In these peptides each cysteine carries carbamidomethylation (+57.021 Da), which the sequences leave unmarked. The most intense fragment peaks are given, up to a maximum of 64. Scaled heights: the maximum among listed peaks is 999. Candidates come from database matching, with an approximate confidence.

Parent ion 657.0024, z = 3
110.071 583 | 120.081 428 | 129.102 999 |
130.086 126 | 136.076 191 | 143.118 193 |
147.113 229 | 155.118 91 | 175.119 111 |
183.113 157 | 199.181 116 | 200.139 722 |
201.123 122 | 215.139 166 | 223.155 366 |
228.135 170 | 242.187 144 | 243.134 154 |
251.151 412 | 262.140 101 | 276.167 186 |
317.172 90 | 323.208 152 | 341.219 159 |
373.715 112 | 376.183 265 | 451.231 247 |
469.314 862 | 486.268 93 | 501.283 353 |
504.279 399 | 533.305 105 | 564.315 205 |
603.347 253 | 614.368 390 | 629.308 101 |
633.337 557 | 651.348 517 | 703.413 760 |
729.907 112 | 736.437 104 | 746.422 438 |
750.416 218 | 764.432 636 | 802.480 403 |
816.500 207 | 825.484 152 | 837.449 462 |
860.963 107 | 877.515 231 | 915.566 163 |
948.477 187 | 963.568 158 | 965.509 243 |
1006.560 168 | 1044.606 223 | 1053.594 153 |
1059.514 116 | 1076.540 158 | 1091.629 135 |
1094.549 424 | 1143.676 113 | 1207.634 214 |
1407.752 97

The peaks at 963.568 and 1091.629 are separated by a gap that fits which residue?
Measured gap 128.061 versus residue mass 128.059: a match to glutamine (Q).

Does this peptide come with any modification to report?
Yes, it is modified: oxidation on M7.

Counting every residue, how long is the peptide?
Number of residues: 16.

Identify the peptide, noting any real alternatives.
NLLECTM[+15.9949]QFISFPPKK
Match confidence: 99%

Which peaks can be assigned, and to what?
129.10 is y1-H2O; 469.31 is y4; 703.41 is y6; 200.14 is a2; 120.08 is imm F; 147.11 is y1; 816.50 is y7; 228.14 is b2; 341.22 is b3; 963.57 is y8; 323.21 is b3-H2O; 1091.63 is y9; 130.09 is y1-NH3

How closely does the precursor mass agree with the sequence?
m/z (calc) = 657.0022; error = +0.2 ppm.

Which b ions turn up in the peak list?
b2 and b3.